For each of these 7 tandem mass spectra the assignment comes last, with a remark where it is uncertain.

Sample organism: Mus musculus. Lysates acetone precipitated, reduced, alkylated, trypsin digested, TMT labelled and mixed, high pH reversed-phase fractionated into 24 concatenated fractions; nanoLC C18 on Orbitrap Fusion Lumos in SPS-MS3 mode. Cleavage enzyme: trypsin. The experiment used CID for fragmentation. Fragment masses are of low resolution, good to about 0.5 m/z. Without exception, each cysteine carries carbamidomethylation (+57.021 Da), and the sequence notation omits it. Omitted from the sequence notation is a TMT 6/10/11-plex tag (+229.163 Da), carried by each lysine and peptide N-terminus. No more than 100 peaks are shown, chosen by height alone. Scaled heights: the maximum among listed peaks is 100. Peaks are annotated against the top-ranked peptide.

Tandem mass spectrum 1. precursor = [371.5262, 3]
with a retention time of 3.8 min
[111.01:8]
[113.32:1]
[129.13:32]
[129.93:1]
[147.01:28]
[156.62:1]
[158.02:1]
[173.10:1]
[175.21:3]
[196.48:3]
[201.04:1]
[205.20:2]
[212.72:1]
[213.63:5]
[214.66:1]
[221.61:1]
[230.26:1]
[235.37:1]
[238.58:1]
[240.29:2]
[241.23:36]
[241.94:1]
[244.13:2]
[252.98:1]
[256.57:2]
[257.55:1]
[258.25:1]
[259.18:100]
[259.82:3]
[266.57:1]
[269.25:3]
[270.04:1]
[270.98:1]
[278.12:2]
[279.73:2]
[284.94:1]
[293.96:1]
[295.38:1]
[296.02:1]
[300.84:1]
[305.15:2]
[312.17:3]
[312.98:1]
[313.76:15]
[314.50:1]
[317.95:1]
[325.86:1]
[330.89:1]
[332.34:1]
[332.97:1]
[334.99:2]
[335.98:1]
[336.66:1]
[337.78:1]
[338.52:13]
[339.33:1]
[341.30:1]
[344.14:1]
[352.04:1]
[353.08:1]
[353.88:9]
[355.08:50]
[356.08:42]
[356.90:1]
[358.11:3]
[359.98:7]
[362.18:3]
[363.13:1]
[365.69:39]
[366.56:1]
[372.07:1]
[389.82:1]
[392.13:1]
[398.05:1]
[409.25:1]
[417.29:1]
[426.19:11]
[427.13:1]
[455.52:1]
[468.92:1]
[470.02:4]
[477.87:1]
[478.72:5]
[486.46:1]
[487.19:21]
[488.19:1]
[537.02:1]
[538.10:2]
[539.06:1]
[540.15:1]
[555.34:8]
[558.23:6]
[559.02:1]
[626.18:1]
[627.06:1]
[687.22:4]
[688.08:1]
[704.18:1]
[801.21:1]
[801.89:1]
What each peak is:
mz,ion
175.21,y(1) +R
312.17,y(2) +H
426.19,y(3) +N
213.63,y(3)++
555.34,y(4) +E
278.12,y(4)++
313.76,y(5)++ +A
358.11,b(1) +Q
487.19,b(2) +E
558.23,b(3) +A
687.22,b(4) +E
269.25,y(4)-H2O++
365.69,precursor-H2O+++
427.13,y(3) M+1
488.19,b(2) M+1
688.08,b(4) M+1
Top candidate: QEAENHR - high, 99%

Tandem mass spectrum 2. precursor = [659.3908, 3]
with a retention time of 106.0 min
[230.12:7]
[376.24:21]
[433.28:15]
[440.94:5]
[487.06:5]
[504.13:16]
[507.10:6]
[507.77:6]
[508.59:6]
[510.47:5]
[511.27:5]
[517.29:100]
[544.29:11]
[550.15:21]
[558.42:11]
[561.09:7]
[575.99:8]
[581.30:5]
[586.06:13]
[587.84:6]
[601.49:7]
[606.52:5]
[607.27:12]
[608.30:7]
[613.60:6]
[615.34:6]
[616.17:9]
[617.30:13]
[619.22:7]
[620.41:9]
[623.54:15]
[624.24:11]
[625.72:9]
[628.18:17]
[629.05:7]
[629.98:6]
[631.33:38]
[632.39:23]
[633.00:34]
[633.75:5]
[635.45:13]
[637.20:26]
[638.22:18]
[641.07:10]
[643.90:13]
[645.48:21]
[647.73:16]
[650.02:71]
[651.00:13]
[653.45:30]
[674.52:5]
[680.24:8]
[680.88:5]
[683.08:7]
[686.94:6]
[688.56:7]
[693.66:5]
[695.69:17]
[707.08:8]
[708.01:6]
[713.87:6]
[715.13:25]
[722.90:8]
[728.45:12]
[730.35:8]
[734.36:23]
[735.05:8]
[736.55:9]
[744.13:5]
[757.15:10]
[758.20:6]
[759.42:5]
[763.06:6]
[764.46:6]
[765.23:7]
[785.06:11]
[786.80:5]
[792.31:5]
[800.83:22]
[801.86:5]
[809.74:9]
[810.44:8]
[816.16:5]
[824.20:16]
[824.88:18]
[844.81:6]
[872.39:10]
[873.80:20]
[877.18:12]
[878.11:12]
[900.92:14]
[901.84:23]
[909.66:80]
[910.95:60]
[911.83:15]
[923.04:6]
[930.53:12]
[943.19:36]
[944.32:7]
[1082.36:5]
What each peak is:
mz,ion
376.24,y(1) +K
504.13,y(2) +Q
617.30,y(3) +L
730.35,y(4) +L
517.29,y(6)++ +RF
631.33,y(8)++ +LD
695.69,y(9)++ +E
824.20,y(11)++ +QE
586.06,b(3) +VQE
715.13,b(4) +E
943.19,b(6) +LD
623.54,b(8)++ +RF
680.24,b(9)++ +L
800.83,b(11)++ +LQ
550.15,b(7)++ or y(11)+++
653.45,precursor-H2O+++
944.32,b(6) M+1
Top candidate: VQEELDRFLLQK - high, 99%

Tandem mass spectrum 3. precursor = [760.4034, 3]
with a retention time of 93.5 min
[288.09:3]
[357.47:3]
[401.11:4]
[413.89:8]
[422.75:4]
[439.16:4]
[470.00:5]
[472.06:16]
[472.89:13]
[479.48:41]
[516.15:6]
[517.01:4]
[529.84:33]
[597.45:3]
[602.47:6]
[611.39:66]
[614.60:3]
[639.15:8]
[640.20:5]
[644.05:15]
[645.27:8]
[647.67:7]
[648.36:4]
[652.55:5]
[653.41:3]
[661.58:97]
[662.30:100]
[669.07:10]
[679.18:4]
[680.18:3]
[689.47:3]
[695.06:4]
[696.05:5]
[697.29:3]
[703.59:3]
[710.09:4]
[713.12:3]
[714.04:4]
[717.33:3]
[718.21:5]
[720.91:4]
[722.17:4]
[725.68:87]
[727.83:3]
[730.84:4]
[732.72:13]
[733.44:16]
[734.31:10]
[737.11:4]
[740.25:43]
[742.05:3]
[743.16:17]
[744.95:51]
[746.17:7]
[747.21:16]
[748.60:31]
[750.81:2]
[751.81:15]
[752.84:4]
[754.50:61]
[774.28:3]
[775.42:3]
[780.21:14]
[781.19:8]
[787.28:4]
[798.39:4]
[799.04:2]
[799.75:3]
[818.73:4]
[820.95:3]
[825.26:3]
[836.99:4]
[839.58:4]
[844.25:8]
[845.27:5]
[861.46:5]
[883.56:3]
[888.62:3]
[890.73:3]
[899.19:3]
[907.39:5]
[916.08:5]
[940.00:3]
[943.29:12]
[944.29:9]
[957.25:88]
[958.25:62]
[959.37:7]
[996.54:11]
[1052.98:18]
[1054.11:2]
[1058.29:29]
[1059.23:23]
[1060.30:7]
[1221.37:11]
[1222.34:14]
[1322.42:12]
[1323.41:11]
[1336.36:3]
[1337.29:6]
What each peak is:
mz,ion
288.09,y(2) +LR
401.11,y(3) +L
516.15,y(4) +D
957.25,y(8)
479.48,y(8)++
529.84,y(9)++ +T
1336.36,y(11) +DY
669.07,y(11)++
718.21,y(12)++ +V
844.25,b(6)
943.29,b(7) +V
472.06,b(7)++
1322.42,b(10) +DYT
662.30,b(10)++
996.54,b(16)++
1052.98,b(17)++ +L
713.12,b(5)-H2O
751.81,b(12)-H2O++
611.39,y(10)++ or b(9)++
644.05,y(5) or b(4)
1058.29,y(9) or b(8)
1221.37,y(10) or b(9)
754.50,precursor-H2O+++
845.27,b(6) M+1
944.29,b(7) M+1
958.25,y(8) M+1
1323.41,b(10) M+1
Top candidate: IDSVSLVDYTPTDQDLLR - high, 99%

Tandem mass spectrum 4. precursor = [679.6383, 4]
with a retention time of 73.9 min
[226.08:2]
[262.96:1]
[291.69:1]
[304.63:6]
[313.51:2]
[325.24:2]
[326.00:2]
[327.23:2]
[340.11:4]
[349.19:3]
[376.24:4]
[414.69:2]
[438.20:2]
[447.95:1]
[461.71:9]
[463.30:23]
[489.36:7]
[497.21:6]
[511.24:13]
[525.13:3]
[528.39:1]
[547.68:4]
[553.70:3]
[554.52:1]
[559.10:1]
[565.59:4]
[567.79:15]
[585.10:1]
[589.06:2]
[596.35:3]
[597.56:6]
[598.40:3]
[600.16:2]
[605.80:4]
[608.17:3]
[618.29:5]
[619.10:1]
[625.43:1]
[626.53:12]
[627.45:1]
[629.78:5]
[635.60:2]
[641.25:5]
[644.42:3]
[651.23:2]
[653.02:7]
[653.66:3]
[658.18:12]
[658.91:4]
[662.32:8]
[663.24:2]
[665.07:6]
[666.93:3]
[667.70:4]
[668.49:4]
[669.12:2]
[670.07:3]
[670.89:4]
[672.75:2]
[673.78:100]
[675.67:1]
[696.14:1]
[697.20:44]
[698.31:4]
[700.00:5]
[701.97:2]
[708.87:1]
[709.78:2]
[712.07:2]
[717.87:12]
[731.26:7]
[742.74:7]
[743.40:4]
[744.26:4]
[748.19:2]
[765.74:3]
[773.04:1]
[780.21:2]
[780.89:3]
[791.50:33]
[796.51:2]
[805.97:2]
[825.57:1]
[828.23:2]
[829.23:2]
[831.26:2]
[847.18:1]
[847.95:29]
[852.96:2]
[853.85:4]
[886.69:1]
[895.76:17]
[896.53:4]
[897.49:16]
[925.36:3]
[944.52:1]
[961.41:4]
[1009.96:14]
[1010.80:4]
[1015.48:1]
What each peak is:
mz,ion
376.24,y(1) +K
489.36,y(2) +L
618.29,y(3) +E
463.30,y(6)++ +PPL
717.87,y(10)++
791.50,y(11)++ +F
847.95,y(12)++ +L
897.49,y(13)++ +V
1009.96,y(15)++ +PQ
673.78,y(15)+++
525.13,b(3) +ASH
697.20,b(5) +TA
461.71,b(7)++ +PQ
511.24,b(8)++ +V
567.79,b(9)++ +L
895.76,b(14)++
662.32,b(16)+++ +PP
497.21,a(3)
619.10,y(3) M+1
698.31,b(5) M+1
Top candidate: ASHTAPQVLFSHREPPLELK - high, 99%

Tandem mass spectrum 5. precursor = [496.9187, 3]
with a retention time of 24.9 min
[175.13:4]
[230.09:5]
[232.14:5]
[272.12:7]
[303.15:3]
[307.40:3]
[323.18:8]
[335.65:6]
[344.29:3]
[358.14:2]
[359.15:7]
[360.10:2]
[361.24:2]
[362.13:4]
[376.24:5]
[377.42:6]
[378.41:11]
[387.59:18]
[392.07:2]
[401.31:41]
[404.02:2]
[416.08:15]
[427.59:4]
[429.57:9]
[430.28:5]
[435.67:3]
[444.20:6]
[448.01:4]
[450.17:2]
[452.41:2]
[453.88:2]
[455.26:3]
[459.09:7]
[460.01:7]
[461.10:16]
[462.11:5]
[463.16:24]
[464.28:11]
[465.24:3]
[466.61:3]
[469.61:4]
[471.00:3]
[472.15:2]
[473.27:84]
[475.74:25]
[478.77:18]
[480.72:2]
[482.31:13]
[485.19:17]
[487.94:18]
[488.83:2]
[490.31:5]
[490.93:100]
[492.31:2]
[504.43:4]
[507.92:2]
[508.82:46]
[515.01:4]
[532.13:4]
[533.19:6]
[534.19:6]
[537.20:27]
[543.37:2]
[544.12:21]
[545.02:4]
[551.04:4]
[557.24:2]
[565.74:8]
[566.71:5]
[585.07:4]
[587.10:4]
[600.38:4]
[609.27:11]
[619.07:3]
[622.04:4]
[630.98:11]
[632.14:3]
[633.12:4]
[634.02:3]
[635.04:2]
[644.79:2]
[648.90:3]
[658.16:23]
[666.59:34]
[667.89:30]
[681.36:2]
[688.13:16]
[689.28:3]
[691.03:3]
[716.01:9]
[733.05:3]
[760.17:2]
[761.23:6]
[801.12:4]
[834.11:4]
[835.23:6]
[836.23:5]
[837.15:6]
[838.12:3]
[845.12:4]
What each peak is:
mz,ion
272.12,y(2) +PR
359.15,y(3) +S
416.08,y(4) +G
401.31,y(8)++
429.57,y(9)++ +G
688.13,b(6)
537.20,b(10)++
609.27,b(12)++ +GS
658.16,b(13)++ +P
508.82,y(11)++ or b(9)++
490.93,precursor-H2O+++
360.10,y(3) M+1
689.28,b(6) M+1
Top candidate: ATAASGPCAGGSPR - high, 99%

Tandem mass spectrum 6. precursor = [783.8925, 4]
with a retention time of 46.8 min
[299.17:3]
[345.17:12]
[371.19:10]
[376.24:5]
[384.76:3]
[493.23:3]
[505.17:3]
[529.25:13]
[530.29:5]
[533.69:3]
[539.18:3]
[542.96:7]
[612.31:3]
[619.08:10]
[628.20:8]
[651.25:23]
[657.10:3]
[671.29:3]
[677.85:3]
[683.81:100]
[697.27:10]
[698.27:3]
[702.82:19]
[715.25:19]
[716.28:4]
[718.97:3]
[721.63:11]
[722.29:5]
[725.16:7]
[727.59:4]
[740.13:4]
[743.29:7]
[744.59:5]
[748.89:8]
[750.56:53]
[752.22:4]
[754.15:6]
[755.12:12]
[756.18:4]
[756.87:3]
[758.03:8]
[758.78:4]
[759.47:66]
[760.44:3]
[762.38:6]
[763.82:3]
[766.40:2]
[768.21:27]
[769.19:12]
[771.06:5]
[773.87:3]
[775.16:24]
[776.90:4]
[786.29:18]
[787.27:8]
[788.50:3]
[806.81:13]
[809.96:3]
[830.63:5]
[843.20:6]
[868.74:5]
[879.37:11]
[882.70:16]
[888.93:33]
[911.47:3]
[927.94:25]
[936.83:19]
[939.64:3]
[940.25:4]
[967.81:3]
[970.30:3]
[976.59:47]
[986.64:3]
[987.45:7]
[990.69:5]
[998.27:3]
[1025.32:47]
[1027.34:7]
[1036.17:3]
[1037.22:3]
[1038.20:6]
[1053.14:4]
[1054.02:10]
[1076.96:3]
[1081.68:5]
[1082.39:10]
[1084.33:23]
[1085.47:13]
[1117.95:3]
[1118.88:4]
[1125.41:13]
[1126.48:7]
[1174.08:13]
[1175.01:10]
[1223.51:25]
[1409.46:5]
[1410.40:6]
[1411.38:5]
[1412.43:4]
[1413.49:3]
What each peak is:
mz,ion
371.19,y(3) +PVR
671.29,y(6) +RGS
762.38,y(14)++
879.37,y(16)++ +PH
927.94,y(17)++ +P
619.08,y(17)+++
976.59,y(18)++ +P
651.25,y(18)+++
1025.32,y(19)++ +P
683.81,y(19)+++
702.82,y(20)+++ +G
721.63,y(21)+++ +G
1125.41,y(22)++ +S
750.56,y(22)+++
1174.08,y(23)++ +P
806.81,y(24)+++ +A
529.25,b(3) +LAD
628.20,b(4) +V
715.25,b(5) +S
786.29,b(6) +A
970.30,b(8) +PS
1027.34,b(9) +G
1084.33,b(10) +G
697.27,b(5)-H2O
768.21,b(6)-H2O
888.93,b(17)-H2O++ or b(17)-NH3++
530.29,b(3) M+1
698.27,b(5)-H2O M+1
716.28,b(5) M+1
769.19,b(6)-H2O M+1
787.27,b(6) M+1
1085.47,b(10) M+1
Top candidate: LADVSAPSGGPPPPHSPY[Phospho]SGPPSRGSPVR - medium, 65%; else LADVSAPSGGPPPPHS[Phospho]PYSGPPSRGSPVR - very low, 20%; else LADVSAPSGGPPPPHSPYSGPPSRGS[Phospho]PVR - very low, 5%

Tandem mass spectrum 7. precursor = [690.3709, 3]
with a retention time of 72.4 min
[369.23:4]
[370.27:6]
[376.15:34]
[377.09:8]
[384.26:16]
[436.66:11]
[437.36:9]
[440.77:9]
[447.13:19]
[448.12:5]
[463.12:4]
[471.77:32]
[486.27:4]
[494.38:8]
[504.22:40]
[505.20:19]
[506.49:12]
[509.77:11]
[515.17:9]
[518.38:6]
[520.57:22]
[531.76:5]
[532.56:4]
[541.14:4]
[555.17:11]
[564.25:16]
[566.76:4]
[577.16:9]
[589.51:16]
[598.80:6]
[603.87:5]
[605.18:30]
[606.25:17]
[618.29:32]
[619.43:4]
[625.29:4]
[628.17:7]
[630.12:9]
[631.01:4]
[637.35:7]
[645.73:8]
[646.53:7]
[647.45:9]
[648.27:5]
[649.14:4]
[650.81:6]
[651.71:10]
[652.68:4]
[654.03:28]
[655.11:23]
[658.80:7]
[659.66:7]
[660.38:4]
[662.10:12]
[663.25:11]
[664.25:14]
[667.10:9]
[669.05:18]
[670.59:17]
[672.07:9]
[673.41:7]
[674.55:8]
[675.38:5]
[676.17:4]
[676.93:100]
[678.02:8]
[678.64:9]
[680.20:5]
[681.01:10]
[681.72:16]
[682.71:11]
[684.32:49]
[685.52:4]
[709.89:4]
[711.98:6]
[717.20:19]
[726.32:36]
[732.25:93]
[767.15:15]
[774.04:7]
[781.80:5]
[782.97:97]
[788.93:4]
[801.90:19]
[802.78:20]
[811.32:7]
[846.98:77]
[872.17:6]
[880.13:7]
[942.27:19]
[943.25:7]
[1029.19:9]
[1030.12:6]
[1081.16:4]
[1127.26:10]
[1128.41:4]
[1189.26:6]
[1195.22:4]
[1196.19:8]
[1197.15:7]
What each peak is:
mz,ion
376.15,y(1) +K
504.22,y(2) +Q
618.29,y(3) +N
471.77,y(6)++ +PQV
651.71,y(9)++ +LCS
630.12,b(3) +WVD
767.15,b(4) +H
384.26,b(4)++
440.77,b(5)++ +L
520.57,b(6)++ +C
564.25,b(7)++ +S
676.93,b(9)++ +PQ
726.32,b(10)++ +V
555.17,b(7)-H2O++
515.17,b(2) or y(7)++
717.20,y(4) or b(10)-H2O++
684.32,precursor-H2O+++
377.09,y(1) M+1
619.43,y(3) M+1
631.01,b(3) M+1
Top candidate: WVDHLCSPQVNQK - high, 99%